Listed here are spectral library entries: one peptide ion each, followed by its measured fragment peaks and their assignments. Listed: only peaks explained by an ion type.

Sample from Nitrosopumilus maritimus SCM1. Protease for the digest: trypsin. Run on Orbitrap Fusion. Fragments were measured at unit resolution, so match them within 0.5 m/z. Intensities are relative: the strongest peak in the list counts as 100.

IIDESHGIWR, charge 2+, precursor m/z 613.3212
```text
1) 159.1 <3> <W immonium>
2) 175.1 <17> <y1>
3) 199.2 <63> <a2>
4) 227.2 <14> <b2>
5) 342.3 <11> <b3>
6) 361.2 <12> <y2>
7) 443.3 <8> <a4>
8) 500.3 <45> <y8^2>
9) 531.4 <32> <y4>
10) 532.3 <9> <y4 13C>
11) 556.9 <36> <y9^2>
12) 604.4 <10> <parent-18^2>
13) 667.4 <5> <a6>
14) 668.4 <20> <y5>
15) 669.5 <9> <y5 13C>
16) 752.5 <6> <b7>
17) 755.5 <29> <y6>
18) 865.5 <5> <b8>
19) 866.5 <5> <y7-18>
20) 884.5 <21> <y7>
21) 885.4 <7> <y7 13C>
22) 981.6 <7> <y8-18>
23) 982.5 <9> <y8-17>
24) 999.5 <100> <y8>
25) 1051.6 <4> <b9>
26) 1112.6 <14> <y9>
27) 1113.6 <9> <y9 13C>
```
Confidence: 0.99

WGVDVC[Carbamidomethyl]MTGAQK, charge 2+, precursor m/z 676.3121
```text
1) 129.2 <40> <y1-18>
2) 147.1 <35> <y1>
3) 244.1 <80> <b2>
4) 258.2 <40> <y2-17>
5) 275.2 <26> <y2>
6) 343.1 <33> <b3>
7) 403.3 <20> <y4>
8) 458.3 <30> <b4>
9) 504.4 <28> <y5>
10) 635.3 <30> <y6>
11) 795.4 <100> <y7>
12) 848.5 <75> <b7>
13) 849.4 <22> <b7 13C>
14) 894.5 <61> <y8>
15) 895.5 <23> <y8 13C>
16) 1009.5 <96> <y9>
17) 1010.5 <50> <y9 13C>
18) 1108.5 <38> <y10>
19) 1109.6 <24> <y10 13C>
20) 1165.6 <73> <y11>
21) 1166.6 <58> <y11 13C>
```
Confidence: 0.99

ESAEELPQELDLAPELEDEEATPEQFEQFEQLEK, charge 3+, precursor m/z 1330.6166
```text
1) 258.2 <11> <y2-18>
2) 276.2 <10> <y2>
3) 389.3 <17> <y3>
4) 417.2 <8> <b4>
5) 517.3 <16> <y4>
6) 528.3 <18> <b5-18>
7) 546.3 <14> <b5>
8) 631.4 <14> <a6>
9) 641.3 <16> <b6-18>
10) 646.4 <19> <y5>
11) 647.4 <8> <y5 13C>
12) 659.3 <30> <b6>
13) 660.4 <13> <b6 13C>
14) 776.4 <35> <y12^2 or y6-17>
15) 793.4 <17> <y6>
16) 884.4 <8> <b8>
17) 921.5 <16> <y7>
18) 1013.5 <19> <b9>
19) 1050.5 <20> <y8>
20) 1051.6 <15> <y8 13C>
21) 1126.6 <10> <b10>
22) 1127.5 <9> <b10 13C>
23) 1197.7 <22> <y9>
24) 1198.6 <18> <y9 13C>
25) 1241.6 <10> <b11>
26) 1242.6 <9> <b11 13C>
27) 1283.1 <20> <y21^2>
28) 1325.7 <15> <y10>
29) 1326.7 <9> <y10 13C>
30) 1354.7 <16> <b12>
31) 1355.7 <12> <b12 13C>
32) 1407.7 <11> <b13-18>
33) 1425.8 <31> <b13>
34) 1426.7 <34> <b13 13C>
35) 1454.7 <10> <y11>
36) 1551.8 <96> <y12>
37) 1552.8 <100> <y12 13C>
38) 1652.8 <19> <y13>
39) 1723.9 <12> <y14>
40) 1724.9 <9> <y14 13C>
```
Confidence: 0.99